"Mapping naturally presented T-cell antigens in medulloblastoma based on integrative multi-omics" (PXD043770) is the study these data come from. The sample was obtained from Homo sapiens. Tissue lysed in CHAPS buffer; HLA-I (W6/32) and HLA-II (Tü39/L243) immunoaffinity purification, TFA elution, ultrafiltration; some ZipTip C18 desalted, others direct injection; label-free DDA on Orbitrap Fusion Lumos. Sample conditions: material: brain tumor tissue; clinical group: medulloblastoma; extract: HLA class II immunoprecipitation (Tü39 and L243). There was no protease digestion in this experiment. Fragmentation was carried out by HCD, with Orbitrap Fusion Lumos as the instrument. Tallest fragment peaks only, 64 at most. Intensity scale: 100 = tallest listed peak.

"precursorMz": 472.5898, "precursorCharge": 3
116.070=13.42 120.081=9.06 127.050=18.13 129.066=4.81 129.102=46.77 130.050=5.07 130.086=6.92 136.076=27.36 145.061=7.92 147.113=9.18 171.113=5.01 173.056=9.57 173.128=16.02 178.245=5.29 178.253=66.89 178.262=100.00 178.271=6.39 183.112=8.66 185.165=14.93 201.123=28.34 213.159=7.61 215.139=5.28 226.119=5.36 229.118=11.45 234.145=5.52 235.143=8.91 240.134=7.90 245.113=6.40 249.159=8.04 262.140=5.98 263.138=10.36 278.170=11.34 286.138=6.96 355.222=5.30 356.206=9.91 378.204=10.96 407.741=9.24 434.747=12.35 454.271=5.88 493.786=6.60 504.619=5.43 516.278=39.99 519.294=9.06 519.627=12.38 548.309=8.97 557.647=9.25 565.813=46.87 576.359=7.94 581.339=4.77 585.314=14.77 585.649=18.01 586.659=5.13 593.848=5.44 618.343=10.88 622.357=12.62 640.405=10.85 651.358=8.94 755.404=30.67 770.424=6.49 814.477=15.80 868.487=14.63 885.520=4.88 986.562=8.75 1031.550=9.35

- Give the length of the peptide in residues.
  It contains 12 residues.

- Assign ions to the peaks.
  147.11 is y1, 262.14 is y2, 618.34 is y5, 755.40 is y6, 378.20 is y6 2+, 868.49 is y7, 434.75 is y7 2+, 1031.55 is y8, 516.28 is y8 2+, 565.81 is y9 2+, 622.36 is y10 2+, 173.06 is b2, 286.14 is b3, 129.10 is y1-H2O, 130.09 is y1-NH3, 245.11 is y2-NH3, 145.06 is a2, 136.08 is Y immonium

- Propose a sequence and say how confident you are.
  GDIVYIHKEVDK
Conf.: 0.99